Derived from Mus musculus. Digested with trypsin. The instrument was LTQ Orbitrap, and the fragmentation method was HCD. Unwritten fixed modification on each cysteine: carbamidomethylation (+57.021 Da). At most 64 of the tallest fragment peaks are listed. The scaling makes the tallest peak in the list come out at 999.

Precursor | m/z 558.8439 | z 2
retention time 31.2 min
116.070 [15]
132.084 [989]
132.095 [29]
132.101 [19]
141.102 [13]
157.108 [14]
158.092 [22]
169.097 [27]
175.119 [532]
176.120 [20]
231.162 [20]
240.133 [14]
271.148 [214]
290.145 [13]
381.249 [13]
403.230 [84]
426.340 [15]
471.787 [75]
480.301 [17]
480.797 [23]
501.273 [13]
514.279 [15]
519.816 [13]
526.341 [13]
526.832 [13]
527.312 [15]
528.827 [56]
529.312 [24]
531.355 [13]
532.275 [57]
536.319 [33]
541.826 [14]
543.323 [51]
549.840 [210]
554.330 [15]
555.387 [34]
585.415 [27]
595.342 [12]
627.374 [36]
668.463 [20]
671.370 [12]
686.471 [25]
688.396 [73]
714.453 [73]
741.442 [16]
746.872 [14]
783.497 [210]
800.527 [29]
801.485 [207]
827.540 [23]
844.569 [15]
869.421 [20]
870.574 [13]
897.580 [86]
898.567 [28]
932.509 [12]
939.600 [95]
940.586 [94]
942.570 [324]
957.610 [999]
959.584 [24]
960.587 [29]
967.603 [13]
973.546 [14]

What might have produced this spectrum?
[Dimethyl]-MK[Dimethyl]LK[Dimethyl]EIDR
Confidence in the match: 90%

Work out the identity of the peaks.
132.08 = a1 | 157.11 = y1-H2O | 158.09 = y1-NH3 | 175.12 = y1 | 176.12 = y1 iso1 | 290.15 = y2 | 403.23 = y3 | 471.79 = b7^2 | 532.28 = y4 | 549.84 = precursor-H2O^2 | 555.39 = internal K[Dimethyl]LK[Dimethyl]E | 585.42 = b4 | 671.37 = y5-NH3 | 688.40 = y5 | 714.45 = b5 | 801.49 = y6 | 827.54 = b6 | 939.60 = y7-H2O | 940.59 = y7-NH3 | 942.57 = b7 | 957.61 = y7

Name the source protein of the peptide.
Protein transport protein Sec31A (Sec31a, Q3UPL0), residues 1 to 8.

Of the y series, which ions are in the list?
y1, y2, y3, y4, y5, y6 and y7.

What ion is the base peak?
Peak at m/z 957.610, assigned y7: the last 7 residues (KLKEIDR), charge 1+.